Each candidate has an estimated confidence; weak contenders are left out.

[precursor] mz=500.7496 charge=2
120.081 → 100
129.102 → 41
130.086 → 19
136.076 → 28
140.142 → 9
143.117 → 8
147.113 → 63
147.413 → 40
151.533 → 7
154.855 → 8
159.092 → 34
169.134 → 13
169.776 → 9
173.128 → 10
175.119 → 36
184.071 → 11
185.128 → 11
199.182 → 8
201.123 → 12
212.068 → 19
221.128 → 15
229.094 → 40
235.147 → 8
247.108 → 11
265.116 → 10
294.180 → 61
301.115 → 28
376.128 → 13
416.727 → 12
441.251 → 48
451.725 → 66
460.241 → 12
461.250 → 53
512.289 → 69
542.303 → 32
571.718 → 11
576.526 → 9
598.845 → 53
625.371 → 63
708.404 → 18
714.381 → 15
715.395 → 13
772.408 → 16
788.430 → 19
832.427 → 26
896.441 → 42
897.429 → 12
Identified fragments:
* 120.08 = immonium F
* 512.29 = y4
* 625.37 = y5
* 147.11 = y1
* 294.18 = y2
* 441.25 = y3
* 129.10 = y1-H2O
* 229.09 = b2
* 212.07 = b2-NH3
* 130.09 = y1-NH3
* 708.40 = y6-CH4SO
* 772.41 = y6
* 376.13 = b3
* 185.13 = internal LA
Best match: NNM(+15.99)LAFFK - firm
Molecular formula: C46H69N11O12S
Monoisotopic mass: 999.4848 Da
Precursor mass error: -0.1 ppm
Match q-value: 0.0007
Protein: uS12 prolyl 3-hydroxylase (LOC113500247, A0A7E5W7Z7)
Residues: 329-336
Order not shown by the fragments: none

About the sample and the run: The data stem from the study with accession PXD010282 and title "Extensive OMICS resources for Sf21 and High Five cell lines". Species in the dataset: Spodoptera frugiperda and Trichoplusia ni. Recorded for this sample: strain: High Five; material: cells; extract: tryptic peptides, high pH reversed-phase prefractionated; method: MaxQuant Andromeda peak list, HCD FTMS. Digestion protease: trypsin. These are deconvoluted peaks, so an ion of higher charge, the precursor included, can appear at its 1+ m/z.